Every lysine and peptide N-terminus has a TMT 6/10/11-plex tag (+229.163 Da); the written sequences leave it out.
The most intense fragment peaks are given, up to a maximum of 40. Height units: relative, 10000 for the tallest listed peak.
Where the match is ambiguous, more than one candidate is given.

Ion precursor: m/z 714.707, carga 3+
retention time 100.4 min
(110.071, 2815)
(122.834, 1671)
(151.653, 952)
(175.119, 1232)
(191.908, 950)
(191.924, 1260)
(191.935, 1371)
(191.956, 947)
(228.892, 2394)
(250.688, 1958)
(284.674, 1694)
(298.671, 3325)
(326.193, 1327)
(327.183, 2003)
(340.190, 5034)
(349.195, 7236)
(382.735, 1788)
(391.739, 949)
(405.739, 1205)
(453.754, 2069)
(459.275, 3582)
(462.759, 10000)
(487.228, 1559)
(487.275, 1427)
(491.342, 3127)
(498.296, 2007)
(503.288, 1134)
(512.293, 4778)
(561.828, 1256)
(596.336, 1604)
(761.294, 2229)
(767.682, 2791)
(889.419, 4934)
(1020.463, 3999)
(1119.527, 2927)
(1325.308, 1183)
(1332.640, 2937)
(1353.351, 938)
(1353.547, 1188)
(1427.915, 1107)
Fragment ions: immonium H (110.071), y1 (175.119), b4(2+) (298.671), b5-18(2+) (340.190), b5(2+) (349.195), b6(2+) (405.739), b7-18(2+) (453.754), b3 (459.275), b7(2+) (462.759), b8-18(2+) (503.288), b8(2+) (512.293), b9(2+) (561.828), b4 (596.336), y7 (889.419), y8 (1020.463), y9 (1119.527), y11 (1332.640)
ID: ASAHTINVVMPYYGYAR [confident]
Matched intensity: 62%; Bonds covered: 9 of 16; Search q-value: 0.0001; Protein's organism: Lacticaseibacillus rhamnosus; Observed mass: 2141.099 Da; Order taken from the database: A1-A3, P11-A16

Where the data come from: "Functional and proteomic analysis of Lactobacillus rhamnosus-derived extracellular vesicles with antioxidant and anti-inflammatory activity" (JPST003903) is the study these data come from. The sample was taken from Lacticaseibacillus rhamnosus. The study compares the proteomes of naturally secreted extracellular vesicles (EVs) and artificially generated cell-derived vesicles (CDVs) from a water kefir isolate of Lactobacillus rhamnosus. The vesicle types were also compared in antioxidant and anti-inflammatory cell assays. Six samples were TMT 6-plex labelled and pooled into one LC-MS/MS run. Vesicles lysed in 8 M urea, reduced with DTT, alkylated with iodoacetamide, trypsin digested, C18 desalted, TMT 6-plex labelled and pooled; nano-LC on PepMap C18 50 cm, 180 min gradient, Orbitrap Exploris 480. Cleaved with trypsin. The fragmentation method was HCD.